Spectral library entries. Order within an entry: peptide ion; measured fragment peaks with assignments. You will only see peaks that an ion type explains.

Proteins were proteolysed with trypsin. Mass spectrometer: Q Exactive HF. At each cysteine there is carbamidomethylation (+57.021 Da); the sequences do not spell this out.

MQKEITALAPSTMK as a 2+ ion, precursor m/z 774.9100
```
{129.1019, 344} <y1-18>
{260.1064, 293} <b2>
{517.2441, 408} <b4>
{563.2886, 1000} <y5>
{634.3234, 305} <y6>
{645.3568, 284} <y12^2>
{747.4126, 208} <y7>
{818.4431, 186} <y8>
{919.4972, 420} <y9>
{1032.5763, 219} <y10>
{1161.6077, 294} <y11>
{1289.7035, 153} <y12>
```
Match probability: 98%

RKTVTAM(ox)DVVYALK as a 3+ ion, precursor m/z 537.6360
```
{129.1021, 887} <y1-18>
{130.0865, 303} <y1-17>
{136.0756, 672} <immonium Y>
{147.1131, 461} <y1>
{260.1965, 177} <y2>
{460.2369, 337} <b8^2>
{485.3199, 229} <b4>
{494.2982, 380} <y4>
{509.7697, 185} <b9^2>
{516.3052, 216} <precursor-64^3>
{593.3649, 826} <y5>
{692.4322, 179} <y6>
{807.4617, 635} <y7>
{961.5341, 172} <y9-64>
{1610.8907, 1000} <precursor>
```
Match probability: 99%

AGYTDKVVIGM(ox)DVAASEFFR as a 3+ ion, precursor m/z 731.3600
```
{175.1184, 118} <y1>
{205.0641, 43} <internal GM(ox)>
{263.0693, 41} <internal M(ox)D>
{292.1277, 52} <b3>
{320.0894, 141} <internal GM(ox)D>
{433.1732, 109} <internal IGM(ox)D>
{685.3325, 277} <y5>
{735.3632, 115} <b7>
{756.3704, 405} <y6>
{827.4046, 1000} <y7>
{834.4337, 212} <b8>
{926.4762, 94} <y8>
{947.5162, 202} <b9>
{1041.5063, 60} <y9>
{1181.5553, 57} <y11-64>
{1245.5779, 57} <y11>
{1266.5979, 133} <b12>
```
Match probability: 99%